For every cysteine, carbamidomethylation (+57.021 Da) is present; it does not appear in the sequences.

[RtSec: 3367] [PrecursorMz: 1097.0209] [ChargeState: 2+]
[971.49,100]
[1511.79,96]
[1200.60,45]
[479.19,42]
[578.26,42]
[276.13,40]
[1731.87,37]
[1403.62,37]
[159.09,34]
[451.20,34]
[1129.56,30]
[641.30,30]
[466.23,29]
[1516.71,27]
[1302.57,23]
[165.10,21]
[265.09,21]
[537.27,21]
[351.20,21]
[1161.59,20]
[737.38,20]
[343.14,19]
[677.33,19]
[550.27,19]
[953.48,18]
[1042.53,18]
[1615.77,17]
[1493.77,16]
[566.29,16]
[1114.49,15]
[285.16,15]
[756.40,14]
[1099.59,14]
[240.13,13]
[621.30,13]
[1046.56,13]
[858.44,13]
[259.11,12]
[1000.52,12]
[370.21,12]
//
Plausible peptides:
* (-17.03)-QFGYVVLTTSGGIMDHEEAR, probability 90%
Theoretical neutral mass: 2192.0208 Da
Share of listed intensity explained: 30%
Bonds covered: 8 of 19
Neutral mass: 2192.027 Da
Order not fixed by the main ion series: Q1-F2, G3-Y4, T9-S10, G11-D15, H16-R20
Explained peaks: 259.11 b2; 451.20 a4; 479.19 b4; 550.27 a5; 578.26 b5; 641.30 y5; 677.33 b6; 1114.49 y10; 1302.57 y12; 1403.62 y13; 1516.71 y14; 1615.77 y15

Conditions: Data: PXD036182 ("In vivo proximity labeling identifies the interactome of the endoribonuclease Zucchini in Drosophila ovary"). Sample: Drosophila melanogaster. Sample conditions: material: ovary; genotype: transgenic Zucchini-TurboID; treatment: bait: Zucchini-TurboID; extract: streptavidin-enriched biotinylated peptides. Digestion: trypsin. The peptide ions were fragmented by HCD; the mass spectrometer was Orbitrap Eclipse.